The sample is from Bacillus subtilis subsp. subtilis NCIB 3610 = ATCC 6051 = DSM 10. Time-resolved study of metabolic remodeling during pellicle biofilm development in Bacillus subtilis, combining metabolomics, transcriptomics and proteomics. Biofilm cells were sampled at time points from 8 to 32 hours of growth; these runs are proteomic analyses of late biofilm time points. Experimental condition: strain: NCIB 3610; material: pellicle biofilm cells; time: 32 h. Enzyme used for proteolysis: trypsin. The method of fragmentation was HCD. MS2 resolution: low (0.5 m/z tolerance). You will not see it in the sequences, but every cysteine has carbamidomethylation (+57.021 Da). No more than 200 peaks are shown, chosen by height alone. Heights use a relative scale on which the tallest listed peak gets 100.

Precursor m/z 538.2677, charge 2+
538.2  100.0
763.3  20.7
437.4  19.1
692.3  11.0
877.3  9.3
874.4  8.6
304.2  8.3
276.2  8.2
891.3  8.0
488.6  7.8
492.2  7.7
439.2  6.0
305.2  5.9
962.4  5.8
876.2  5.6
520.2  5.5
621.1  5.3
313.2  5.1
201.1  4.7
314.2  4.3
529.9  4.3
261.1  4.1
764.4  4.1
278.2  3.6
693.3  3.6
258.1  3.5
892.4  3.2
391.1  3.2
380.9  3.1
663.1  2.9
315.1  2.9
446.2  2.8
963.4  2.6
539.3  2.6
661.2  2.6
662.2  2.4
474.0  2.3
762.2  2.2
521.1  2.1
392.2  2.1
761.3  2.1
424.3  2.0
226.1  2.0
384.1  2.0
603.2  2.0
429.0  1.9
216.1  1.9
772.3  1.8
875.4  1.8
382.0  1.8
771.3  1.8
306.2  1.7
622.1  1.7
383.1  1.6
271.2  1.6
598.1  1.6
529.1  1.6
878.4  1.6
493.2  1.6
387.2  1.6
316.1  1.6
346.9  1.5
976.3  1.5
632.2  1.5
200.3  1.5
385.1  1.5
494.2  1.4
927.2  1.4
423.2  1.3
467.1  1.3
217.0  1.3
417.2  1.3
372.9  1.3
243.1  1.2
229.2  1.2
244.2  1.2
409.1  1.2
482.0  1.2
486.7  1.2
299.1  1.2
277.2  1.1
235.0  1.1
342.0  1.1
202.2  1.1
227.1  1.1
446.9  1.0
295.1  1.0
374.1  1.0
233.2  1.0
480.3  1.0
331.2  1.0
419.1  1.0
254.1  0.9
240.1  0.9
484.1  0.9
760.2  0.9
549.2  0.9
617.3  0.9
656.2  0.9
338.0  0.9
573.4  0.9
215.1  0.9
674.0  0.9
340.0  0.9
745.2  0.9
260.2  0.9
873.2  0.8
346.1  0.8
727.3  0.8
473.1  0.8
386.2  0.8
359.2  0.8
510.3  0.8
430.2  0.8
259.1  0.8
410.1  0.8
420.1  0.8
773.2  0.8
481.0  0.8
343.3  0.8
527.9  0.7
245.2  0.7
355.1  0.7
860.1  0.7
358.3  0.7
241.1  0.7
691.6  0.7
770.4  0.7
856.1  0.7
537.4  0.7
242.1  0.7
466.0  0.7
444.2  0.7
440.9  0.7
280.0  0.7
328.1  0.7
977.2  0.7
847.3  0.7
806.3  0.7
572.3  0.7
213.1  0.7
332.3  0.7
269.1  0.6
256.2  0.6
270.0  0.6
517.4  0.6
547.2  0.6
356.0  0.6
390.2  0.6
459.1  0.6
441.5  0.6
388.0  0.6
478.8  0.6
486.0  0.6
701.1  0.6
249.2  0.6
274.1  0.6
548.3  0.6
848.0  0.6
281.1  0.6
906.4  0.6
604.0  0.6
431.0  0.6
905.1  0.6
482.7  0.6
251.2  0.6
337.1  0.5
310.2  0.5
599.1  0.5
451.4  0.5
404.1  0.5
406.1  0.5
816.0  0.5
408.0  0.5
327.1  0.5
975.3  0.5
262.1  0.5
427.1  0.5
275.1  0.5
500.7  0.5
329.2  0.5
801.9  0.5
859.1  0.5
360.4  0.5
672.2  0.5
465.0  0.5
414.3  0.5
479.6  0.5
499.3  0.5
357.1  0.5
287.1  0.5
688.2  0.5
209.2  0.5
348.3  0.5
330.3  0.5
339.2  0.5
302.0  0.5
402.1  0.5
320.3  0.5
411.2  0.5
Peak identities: 276.2 y2 +EK, 391.1 y3 +D, 492.2 y4 +T, 621.1 y5 +E, 692.3 y6 +A, 763.3 y7 +A, 891.3 y8 +Q, 446.2 y8++, 962.4 y9 +A, 313.2 b3 +LAQ, 384.1 b4 +A, 258.1 y2-H2O, 874.4 y8-NH3, 295.1 b3-H2O, 437.4 y8-H2O++ or b5-H2O, 493.2 y4 isotope, 622.1 y5 isotope, 693.3 y6 isotope, 764.4 y7 isotope, 875.4 y8-NH3 isotope, 892.4 y8 isotope, 963.4 y9 isotope
Top hit: LAQAAETDEK (confidence 0.99)
PTMs: none | Formula: C44H74N12O19 | Calculated mass: 1074.5193 Da | Explained intensity: 28% | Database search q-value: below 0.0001 | Neutral mass: 1074.521 Da